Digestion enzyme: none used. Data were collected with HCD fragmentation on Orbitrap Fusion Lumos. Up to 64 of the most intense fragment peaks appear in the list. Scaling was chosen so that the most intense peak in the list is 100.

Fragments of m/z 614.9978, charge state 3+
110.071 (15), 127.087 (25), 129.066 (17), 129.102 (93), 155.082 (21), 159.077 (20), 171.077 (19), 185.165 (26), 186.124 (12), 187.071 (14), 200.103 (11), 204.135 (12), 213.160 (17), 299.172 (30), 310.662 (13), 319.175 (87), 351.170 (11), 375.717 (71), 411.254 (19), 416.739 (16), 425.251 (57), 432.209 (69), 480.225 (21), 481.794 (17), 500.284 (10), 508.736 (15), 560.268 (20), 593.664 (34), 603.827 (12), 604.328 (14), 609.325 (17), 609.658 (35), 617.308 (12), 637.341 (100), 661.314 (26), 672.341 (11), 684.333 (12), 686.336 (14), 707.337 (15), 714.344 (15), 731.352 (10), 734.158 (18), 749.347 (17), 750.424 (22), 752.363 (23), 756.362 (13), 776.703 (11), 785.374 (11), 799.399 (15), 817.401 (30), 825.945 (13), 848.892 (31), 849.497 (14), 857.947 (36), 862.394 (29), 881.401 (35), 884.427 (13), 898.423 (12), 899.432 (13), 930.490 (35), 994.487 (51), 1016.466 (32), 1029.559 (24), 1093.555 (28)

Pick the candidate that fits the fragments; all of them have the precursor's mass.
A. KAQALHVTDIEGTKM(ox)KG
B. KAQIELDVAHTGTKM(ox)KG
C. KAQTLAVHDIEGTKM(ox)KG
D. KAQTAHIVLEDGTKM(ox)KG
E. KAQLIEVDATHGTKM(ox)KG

Select D (KAQTAHIVLEDGTKM(ox)KG). Matches among the b and y ions: 9 for A, 6 for B, 9 for C, 16 for D and 6 for E.

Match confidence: near certain
Identified fragments: 637.34 [b6], 319.18 [b6^2+], 375.72 [b7^2+], 425.25 [b8^2+], 994.49 [y9], 857.95 [y16^2+], 930.49 [y9-CH4SO], 881.40 [y8], 609.66 [prec-NH3^3+ isotope], 593.66 [prec-CH4SO^3+], 817.40 [y8-CH4SO], 1093.56 [y10], 185.17 [internal IV-CO], 1029.56 [y10-CH4SO], 752.36 [y7], 750.42 [b7], 159.08 [internal GT], 481.79 [b9^2+], 213.16 [internal IV], 609.33 [prec-NH3^3+], 416.74 [b8-NH3^2+], 110.07 [imm(H)], 849.50 [b8], 604.33 [b11^2+ isotope], 825.95 [y16-CH4SO^2+], 310.66 [b6-NH3^2+], 186.12 [y2-H2O], 204.14 [y2], 603.83 [b11^2+], 200.10 [internal AQ], 351.17 [y3], 500.28 [b5]